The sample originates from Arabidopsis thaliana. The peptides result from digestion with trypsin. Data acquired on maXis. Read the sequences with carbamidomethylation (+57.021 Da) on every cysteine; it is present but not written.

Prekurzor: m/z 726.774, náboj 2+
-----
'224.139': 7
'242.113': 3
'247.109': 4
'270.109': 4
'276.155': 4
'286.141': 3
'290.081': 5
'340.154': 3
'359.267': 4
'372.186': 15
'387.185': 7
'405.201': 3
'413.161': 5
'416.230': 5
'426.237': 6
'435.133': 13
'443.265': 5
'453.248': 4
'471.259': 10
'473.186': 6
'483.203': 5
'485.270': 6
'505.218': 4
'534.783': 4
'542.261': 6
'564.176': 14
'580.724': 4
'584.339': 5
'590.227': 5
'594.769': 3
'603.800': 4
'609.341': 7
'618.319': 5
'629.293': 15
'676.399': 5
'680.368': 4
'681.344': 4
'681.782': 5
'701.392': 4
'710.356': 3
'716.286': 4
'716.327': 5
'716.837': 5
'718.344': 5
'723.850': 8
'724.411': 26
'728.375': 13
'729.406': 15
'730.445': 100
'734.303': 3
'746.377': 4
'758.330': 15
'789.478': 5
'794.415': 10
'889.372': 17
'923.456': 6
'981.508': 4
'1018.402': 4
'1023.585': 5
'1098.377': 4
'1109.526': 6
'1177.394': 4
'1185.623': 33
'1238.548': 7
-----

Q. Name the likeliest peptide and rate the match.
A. (pyro)-QYCEMESHEEK [99%]

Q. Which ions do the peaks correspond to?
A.
276.155: y2
405.201: y3
542.261: y4
629.293: y5
758.330: y6
889.372: y7
1018.402: y8
435.133: b3
564.176: b4
1177.394: b9
387.185: y3-18
580.724: y9-18^2+
247.109: a2